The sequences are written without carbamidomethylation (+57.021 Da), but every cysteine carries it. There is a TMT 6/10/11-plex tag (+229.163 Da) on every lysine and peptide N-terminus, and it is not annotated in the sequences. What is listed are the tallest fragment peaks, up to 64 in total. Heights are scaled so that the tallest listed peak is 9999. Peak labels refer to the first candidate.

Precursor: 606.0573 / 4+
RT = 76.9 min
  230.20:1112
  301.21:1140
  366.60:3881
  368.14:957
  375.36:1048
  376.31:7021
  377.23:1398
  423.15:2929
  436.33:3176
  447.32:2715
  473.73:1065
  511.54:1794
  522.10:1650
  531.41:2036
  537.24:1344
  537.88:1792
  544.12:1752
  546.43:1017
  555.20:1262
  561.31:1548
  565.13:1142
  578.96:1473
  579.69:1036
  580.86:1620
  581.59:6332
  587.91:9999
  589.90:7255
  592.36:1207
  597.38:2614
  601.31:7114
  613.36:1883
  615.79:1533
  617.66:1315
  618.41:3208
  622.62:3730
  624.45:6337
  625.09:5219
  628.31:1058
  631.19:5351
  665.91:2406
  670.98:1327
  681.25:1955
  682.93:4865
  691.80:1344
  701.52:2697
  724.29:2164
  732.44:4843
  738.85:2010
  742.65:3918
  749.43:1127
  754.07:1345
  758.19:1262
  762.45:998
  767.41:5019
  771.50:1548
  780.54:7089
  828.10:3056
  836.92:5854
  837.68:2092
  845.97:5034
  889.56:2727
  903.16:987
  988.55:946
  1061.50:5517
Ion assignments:
  376.31 y1 +K
  447.32 y2 +A
  561.31 y3 +N
  618.41 y4 +G
  749.43 y5 +M
  375.36 y5^2+
  546.43 y9^2+
  580.86 y10^2+ +S[Dehydrated]
  624.45 y11^2+ +S
  681.25 y12^2+ +L
  889.56 b5
  1061.50 b7 +GD
  631.19 b9^2+ +LS
  665.91 b10^2+ +S[Dehydrated]
  701.52 b11^2+ +A
  780.54 b13^2+ +SA
  836.92 b14^2+ +I
  771.50 b13-H2O^2+
  828.10 b14-H2O^2+
  377.23 y1 isotope
Best candidate: YFDSFGDLSS[Dehydrated]ASAIMGNAK
Est. probability: 0.55
Other possibilities: YFDSFGDLS[Dehydrated]SASAIMGNAK - 0.25; YFDSFGDLSSAS[Dehydrated]AIMGNAK - 0.05
The site of the modification is ambiguous.
Measured neutral mass: 2420.200 Da

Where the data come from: Species in the dataset: Homo sapiens and Mus musculus. Sample conditions: material: sorted blood reticulocytes; method: TMT multiplexed, SPS-MS3 with FAIMS; fraction: BPRP fraction 01. The peptides come from proteins digested with trypsin. Fragmentation = CID. MS2 resolution: low (0.5 m/z tolerance).